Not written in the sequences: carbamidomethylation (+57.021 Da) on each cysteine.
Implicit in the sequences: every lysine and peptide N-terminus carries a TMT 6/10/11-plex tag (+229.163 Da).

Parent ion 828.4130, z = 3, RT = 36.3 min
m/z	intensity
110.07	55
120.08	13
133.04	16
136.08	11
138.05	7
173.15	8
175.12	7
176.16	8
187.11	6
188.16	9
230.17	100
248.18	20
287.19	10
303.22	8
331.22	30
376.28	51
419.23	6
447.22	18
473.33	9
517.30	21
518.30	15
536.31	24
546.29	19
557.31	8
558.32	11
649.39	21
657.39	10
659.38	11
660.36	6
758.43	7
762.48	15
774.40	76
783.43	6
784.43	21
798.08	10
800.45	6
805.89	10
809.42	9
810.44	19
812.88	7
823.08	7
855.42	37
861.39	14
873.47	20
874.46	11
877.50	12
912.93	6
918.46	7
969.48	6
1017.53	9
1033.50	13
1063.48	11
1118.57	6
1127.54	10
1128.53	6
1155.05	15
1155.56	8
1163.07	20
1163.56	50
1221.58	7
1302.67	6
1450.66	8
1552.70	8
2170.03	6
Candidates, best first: {"GCVLDVCMGGGDRDILCK": "99%"}
Elemental formula: C96[13C]8H177N27[15N]2O32S4
Calculated mass: 2482.2206 Da
Error: -1.4 ppm
Bonds covered: 15 of 17
From protein: IgGFc-binding protein (FCGBP, Q9Y6R7)
Species: Homo sapiens
Interpreted peaks:
  133.04 imm C(cam)
  230.17 tag ion
  287.19 b1
  376.28 y1
  419.23 a2
  447.22 b2
  517.30 y6^2
  518.30 a3
  536.31 y2
  546.29 b3
  649.39 y3
  659.38 b4
  660.36 y10^2
  762.48 y4
  774.40 b5
  805.89 y12^2
  855.42 y13^2
  861.39 b14^2
  873.47 b6
  877.50 y5
  912.93 y14^2
  969.48 y15^2
  1033.50 b7
  1221.58 b9
  1302.67 y10-NH3

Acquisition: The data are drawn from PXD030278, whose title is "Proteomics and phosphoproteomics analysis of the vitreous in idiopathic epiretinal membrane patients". Sample source (organism): Homo sapiens. Sample conditions: material: vitreous humor. Cleavage enzyme: trypsin. Acquisition details: instrument Orbitrap Exploris 480, fragmentation HCD.